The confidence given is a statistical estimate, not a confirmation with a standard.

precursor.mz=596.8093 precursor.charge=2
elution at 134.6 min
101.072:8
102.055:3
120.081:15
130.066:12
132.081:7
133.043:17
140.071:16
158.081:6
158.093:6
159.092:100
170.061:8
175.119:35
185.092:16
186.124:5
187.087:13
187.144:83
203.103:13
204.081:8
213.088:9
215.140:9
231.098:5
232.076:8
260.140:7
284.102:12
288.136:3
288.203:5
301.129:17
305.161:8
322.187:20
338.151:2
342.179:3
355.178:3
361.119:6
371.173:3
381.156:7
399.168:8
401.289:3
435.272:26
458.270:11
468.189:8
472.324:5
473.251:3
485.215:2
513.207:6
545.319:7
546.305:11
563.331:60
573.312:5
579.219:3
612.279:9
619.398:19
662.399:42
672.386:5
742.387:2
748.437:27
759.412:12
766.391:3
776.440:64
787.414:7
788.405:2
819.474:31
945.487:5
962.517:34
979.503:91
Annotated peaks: 175.119 y1 +R, 322.187 y2 +F, 435.272 y3 +L, 563.331 y4 +Q, 662.399 y5 +V, 776.440 y6 +N, 962.517 y7 +W, 231.098 b2 +ET, 158.093 y1-NH3, 305.161 y2-NH3, 545.319 y4-H2O, 546.305 y4-NH3, 759.412 y6-NH3, 945.487 y7-NH3, 473.251 y7-NH3^2, 213.088 b2-H2O, 399.168 b3-H2O, 513.207 b4-H2O, 612.279 b5-H2O, 102.055 a1, 203.103 a2, 260.140 internal TW-CO, 288.136 internal TW, 301.129 internal WN, 342.179 internal NVQ, 101.072 imm Q, 120.081 imm F, 159.092 imm W
What it could be:
* ETWNVQLFR (prob. 99%)
PTMs: none; Formula: C55H81N15O15; Calculated monoisotopic mass: 1191.6037 Da; Precursor mass error: +0.3 ppm
Apparently also in the isolation window: TIC[+57.0215]AEFAILR (2+), giving 215.140 b2, 288.203 y2, 401.289 y3, 472.324 y4, 748.437 y6, 819.474 y7, 979.503 y8

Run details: The peptides come from proteins digested with trypsin. Instrument | Q Exactive.